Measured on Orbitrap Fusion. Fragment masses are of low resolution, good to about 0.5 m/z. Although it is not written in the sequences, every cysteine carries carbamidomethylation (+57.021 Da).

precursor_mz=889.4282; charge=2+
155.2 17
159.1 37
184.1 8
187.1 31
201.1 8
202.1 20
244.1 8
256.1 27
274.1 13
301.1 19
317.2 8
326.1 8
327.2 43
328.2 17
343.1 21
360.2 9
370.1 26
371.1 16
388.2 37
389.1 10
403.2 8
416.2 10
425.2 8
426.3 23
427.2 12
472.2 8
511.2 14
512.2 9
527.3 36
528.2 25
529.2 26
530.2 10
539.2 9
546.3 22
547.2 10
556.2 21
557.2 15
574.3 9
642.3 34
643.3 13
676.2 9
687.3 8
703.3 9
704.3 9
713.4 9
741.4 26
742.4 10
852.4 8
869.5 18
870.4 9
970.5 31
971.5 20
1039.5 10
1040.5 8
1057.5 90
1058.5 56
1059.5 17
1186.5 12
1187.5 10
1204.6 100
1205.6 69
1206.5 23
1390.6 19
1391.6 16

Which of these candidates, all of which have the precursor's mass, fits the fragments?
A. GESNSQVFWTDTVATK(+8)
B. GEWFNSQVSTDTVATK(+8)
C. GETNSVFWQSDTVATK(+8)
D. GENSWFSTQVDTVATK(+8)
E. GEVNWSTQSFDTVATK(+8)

The peptide is GENSWFSTQVDTVATK(+8) (D).

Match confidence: very high
Labelled peaks: {"y1": 155.2, "y2": 256.1, "y3": 327.2, "y4": 426.3, "y5": 527.3, "y6": 642.3, "y7": 741.4, "y8": 869.5, "y9": 970.5, "y10": 1057.5, "y10++": 529.2, "y11": 1204.6, "y12": 1390.6, "b2": 187.1, "b3": 301.1, "b4": 388.2, "b5": 574.3, "y8-NH3": 852.4, "y10-H2O": 1039.5, "b4-H2O": 370.1, "b5-H2O": 556.2, "b6-H2O": 703.3, "a5": 546.3, "b4 M+1": 389.1, "y6 M+1": 643.3, "y7 M+1": 742.4, "y8 M+1": 870.4, "y9 M+1": 971.5, "y10 M+1": 1058.5, "y11 M+1": 1205.6, "y12 M+1": 1391.6}